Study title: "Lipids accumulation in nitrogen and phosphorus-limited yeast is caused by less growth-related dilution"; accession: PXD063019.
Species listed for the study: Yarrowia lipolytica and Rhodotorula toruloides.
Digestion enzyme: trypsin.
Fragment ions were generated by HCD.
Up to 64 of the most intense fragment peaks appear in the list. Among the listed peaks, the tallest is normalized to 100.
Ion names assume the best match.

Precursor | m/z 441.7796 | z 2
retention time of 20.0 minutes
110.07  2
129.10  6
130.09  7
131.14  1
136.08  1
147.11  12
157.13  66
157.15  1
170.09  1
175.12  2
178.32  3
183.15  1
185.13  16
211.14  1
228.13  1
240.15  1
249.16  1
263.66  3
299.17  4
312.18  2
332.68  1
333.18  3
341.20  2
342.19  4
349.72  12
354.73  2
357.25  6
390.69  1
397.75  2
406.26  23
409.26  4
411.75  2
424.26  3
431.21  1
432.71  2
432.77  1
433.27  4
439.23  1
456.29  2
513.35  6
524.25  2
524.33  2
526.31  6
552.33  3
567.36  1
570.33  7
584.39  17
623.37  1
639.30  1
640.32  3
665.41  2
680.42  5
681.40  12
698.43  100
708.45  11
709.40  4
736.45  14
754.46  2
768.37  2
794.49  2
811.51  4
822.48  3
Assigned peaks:
y(1)+: 147.11
y(3)+: 357.25
y(4)+: 513.35
y(5)+: 584.39
y(6)+: 698.43
y(6)++: 349.72
y(7)+: 811.51
y(7)++: 406.26
b(2)+: 185.13
b(3)+: 299.17
b(5)+: 526.31
b(5)++: 263.66
b(6)+: 623.37
b(6)++: 312.18
b(7)+: 736.45
y(1)-H2O+: 129.10
y(1)-NH3+: 130.09
y(5)-NH3+: 567.36
y(6)-NH3+: 681.40
y(6)-NH3++: 341.20
y(7)-NH3+: 794.49
y(7)-NH3++: 397.75
a(2)+: 157.13
a(7)+: 708.45
p-H2O++: 432.77
p-NH3++: 433.27
int(PI-CO): 183.15
int(PI): 211.14
int(LN): 228.13
int(NAR): 342.19
Peptide call: ALNARPIK
Confidence: 99%
Alternative assignments: none
Modifications: none
Formula: C39H71N13O10
Monoisotopic mass: 881.5447 Da
Mass error: -0.0 ppm
Measured neutral mass: 881.545 Da
Order taken from the database: none